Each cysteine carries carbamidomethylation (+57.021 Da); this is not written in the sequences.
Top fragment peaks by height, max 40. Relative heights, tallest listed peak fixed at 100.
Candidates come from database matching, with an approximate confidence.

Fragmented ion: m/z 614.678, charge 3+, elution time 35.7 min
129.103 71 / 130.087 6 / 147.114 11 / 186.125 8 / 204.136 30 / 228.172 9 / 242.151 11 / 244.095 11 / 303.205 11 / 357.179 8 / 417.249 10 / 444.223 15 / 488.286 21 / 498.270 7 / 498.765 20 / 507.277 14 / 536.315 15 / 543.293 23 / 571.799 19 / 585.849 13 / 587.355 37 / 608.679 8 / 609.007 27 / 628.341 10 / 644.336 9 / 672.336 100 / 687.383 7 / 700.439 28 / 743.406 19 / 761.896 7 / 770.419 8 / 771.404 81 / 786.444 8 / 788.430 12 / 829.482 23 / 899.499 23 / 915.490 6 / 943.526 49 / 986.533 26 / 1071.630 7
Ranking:
  RASEVEVKNEIVANVGK, high, 99%
Modifications: none | Explained intensity: 92% | Organism: Homo sapiens | Order not shown by the fragments: R1-E4
Fragment ions: 672.336 b6 | 771.404 b7 | 129.103 y1-H2O | 943.526 y9 | 587.355 y6 | 204.136 y2 | 700.439 y7 | 609.007 p-NH3³⁺ | 829.482 y8 | 899.499 b8 | 543.293 b5 | 488.286 y5 | 498.765 b9-NH3²⁺ | 743.406 a7 | 571.799 b10²⁺ | 536.315 y10²⁺ | 444.223 b4 | 507.277 b9²⁺ | 585.849 y11²⁺ | 303.205 y3 | 147.114 y1 | 244.095 NE internal | 628.341 b11²⁺ | 417.249 y4 | 644.336 a6 | 228.172 VK internal | 186.125 y2-H2O | 770.419 b14²⁺ | 608.679 p-H2O³⁺ | 357.179 NEI internal | 498.270 b9-H2O²⁺ | 1071.630 y10 | 761.896 b14-NH3²⁺ | 130.087 y1-NH3

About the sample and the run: The sample material stems from Homo sapiens. How were the ions fragmented? By HCD.